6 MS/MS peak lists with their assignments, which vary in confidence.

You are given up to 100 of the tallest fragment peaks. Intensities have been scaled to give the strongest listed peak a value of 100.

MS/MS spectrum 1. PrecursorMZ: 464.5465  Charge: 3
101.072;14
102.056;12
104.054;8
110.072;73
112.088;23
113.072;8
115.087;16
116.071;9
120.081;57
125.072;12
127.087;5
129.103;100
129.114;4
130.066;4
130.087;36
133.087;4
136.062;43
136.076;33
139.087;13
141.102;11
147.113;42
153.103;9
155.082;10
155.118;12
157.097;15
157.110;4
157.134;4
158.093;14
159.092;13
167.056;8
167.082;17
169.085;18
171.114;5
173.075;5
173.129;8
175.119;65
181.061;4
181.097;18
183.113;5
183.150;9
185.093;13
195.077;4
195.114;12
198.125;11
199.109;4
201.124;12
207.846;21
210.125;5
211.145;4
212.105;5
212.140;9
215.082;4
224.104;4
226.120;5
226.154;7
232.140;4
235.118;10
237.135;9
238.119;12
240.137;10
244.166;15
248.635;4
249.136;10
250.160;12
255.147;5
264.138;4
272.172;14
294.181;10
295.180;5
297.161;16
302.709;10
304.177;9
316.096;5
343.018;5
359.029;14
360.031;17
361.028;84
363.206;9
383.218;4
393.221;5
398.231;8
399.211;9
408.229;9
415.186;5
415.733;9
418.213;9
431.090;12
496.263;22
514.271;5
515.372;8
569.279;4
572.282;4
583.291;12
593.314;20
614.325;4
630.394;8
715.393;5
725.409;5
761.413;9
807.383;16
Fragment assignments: {"y1": 175.119, "y3": 399.211, "y4": 496.263, "y4++": 248.635, "y5": 593.314, "y5++": 297.161, "y7": 761.413, "b2": 185.093, "y1-H2O": 157.110, "y1-NH3": 158.093, "b2-H2O": 167.082, "b3-H2O": 238.119, "a2": 157.097, "int. PAA": 240.137, "int. PAPP": 363.206, "imm(H)": 110.072, "imm(R-NH3)": 112.088, "imm(R)": 129.114}
First choice: SPAAHS(ph)PAPPHSR
How sure: favoured
Alternative assignments: S(ph)PAAHSPAPPHSR - outside chance
Localization is not certain.

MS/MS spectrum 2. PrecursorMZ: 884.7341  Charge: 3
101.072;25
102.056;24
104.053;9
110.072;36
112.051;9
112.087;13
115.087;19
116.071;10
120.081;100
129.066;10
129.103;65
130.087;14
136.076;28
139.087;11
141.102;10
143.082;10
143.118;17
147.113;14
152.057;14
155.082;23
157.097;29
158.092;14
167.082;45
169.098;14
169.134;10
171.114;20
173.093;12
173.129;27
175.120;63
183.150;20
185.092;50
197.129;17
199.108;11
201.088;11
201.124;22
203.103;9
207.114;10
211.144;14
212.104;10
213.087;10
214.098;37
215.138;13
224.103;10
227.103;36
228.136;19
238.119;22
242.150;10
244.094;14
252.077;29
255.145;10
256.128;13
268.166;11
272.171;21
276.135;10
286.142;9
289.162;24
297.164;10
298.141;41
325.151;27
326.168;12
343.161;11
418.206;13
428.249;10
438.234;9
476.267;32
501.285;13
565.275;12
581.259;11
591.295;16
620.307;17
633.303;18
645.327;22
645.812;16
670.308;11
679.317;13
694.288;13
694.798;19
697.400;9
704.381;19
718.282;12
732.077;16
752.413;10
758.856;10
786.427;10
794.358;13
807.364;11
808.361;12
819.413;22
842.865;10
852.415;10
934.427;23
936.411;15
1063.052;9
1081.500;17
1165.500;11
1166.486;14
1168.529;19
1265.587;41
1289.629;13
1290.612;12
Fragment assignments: {"y1": 175.120, "y4": 476.267, "y5": 591.295, "y6": 704.381, "y7": 819.413, "y8": 934.427, "y9": 1081.500, "y10": 1168.529, "y11": 1265.587, "y11++": 633.303, "b2++": 129.103, "y1-NH3": 158.092, "b4-H3PO4++": 228.136, "b7-H3PO4": 786.427, "b12-H3PO4": 1289.629, "b12-H3PO4++": 645.327, "b21-NH3++": 1165.500, "int. DAV": 286.142, "int. AEP": 298.141, "imm(E)": 102.056, "imm(M)": 104.053, "imm(R-NH3)": 112.087, "imm(F)": 120.081, "b12-H3PO4 isotope": 1290.612}
First choice: KKES(ph)MSITTTAEPSFDDIDAVMR
How sure: uncertain
Alternative assignments: KKESMS(ph)ITTTAEPSFDDIDAVMR - outside chance; KKESMSITTT(ph)AEPSFDDIDAVMR - outside chance; KKESMSIT(ph)TTAEPSFDDIDAVMR - outside chance
Localization is not certain.

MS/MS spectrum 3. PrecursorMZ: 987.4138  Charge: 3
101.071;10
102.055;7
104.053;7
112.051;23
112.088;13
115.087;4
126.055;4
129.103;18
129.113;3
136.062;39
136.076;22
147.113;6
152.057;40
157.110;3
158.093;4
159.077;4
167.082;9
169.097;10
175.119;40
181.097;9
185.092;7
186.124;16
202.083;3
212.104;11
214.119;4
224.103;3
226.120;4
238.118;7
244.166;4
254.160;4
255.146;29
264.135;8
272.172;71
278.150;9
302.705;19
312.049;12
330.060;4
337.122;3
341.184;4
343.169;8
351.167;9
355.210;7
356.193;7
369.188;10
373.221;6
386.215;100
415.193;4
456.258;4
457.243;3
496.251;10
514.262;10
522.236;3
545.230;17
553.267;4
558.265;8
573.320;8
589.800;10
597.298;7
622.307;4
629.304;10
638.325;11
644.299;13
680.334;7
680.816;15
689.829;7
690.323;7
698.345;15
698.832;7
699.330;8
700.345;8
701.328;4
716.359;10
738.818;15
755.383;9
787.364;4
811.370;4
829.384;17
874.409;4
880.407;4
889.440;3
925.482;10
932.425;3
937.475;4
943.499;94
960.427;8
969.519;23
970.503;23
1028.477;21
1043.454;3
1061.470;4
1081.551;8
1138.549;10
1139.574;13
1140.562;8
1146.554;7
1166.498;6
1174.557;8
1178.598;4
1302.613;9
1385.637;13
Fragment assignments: nothing assigned
First choice: not identified

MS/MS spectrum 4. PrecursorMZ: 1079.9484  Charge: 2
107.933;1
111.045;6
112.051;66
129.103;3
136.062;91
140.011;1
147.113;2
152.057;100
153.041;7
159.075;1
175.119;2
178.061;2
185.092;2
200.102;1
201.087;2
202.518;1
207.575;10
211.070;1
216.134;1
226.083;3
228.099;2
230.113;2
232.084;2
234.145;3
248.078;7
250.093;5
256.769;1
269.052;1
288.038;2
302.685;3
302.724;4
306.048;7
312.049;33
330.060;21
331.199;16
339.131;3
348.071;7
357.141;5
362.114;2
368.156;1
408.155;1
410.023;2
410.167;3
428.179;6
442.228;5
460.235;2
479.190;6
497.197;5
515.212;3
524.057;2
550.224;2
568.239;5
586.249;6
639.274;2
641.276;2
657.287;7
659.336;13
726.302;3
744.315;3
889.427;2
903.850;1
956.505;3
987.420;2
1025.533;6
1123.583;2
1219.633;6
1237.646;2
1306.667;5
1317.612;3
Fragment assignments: {"y1": 147.113, "y2": 234.145, "y3": 331.199, "y4": 460.235, "y6": 659.336, "y9": 956.505, "y12": 1317.612, "b2": 201.087, "y1-H2O": 129.103, "y2-H2O": 216.134, "y4-H2O": 442.228, "y10-H3PO4": 1025.533, "y12-H3PO4": 1219.633, "y13-H3PO4": 1306.667, "b4-H3PO4": 357.141, "b5-H3PO4": 428.179, "b6-H3PO4": 515.212, "b7-H3PO4": 586.249, "b8-H3PO4": 657.287, "b9-H3PO4": 744.315}
First choice: AESS(ph)ASAASPPS(ph)PTVAQEPSK
How sure: uncertain
Alternative assignments: AES(ph)SASAASPPS(ph)PTVAQEPSK - outside chance; AESSAS(ph)AASPPS(ph)PTVAQEPSK - outside chance
Localization is not certain.

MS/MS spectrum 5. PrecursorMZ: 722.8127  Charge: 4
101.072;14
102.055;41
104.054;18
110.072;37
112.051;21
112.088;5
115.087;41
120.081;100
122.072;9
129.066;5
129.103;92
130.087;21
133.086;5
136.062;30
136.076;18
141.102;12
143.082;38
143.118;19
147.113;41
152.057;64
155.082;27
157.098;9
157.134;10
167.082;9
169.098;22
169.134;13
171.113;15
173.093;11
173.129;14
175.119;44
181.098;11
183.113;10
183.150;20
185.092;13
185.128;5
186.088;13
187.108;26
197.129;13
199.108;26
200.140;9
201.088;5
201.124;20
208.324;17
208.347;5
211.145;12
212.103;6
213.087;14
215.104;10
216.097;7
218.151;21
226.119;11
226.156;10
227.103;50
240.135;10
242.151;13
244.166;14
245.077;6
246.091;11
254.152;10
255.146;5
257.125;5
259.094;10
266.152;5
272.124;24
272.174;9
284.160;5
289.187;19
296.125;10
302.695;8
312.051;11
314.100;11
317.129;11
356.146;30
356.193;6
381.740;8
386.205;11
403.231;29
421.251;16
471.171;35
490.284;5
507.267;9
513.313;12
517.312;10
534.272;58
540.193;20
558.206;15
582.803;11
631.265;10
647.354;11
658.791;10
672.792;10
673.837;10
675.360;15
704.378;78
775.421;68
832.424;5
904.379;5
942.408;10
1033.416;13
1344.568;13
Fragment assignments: nothing assigned
First choice: no confident match

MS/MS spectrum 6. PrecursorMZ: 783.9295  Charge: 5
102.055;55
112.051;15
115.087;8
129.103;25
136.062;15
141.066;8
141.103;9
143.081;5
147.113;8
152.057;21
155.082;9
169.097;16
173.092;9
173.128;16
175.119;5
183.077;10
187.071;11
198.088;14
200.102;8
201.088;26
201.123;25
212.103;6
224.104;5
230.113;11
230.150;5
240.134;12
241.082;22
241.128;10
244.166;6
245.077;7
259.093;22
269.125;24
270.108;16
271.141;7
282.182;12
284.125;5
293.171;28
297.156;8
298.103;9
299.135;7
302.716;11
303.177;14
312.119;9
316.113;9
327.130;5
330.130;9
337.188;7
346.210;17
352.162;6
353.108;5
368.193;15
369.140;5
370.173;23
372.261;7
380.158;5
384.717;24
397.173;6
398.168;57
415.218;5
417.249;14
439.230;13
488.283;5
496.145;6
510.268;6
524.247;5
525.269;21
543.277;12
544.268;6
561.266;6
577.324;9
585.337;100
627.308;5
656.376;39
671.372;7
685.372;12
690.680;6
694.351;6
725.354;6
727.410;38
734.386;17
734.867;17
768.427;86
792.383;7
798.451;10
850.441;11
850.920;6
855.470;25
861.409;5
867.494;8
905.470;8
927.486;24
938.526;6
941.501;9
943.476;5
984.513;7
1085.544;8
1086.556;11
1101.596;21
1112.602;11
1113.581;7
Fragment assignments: nothing assigned
First choice: no peptide assigned

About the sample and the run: Sample origin: Neurospora crassa. Data acquired on Q Exactive.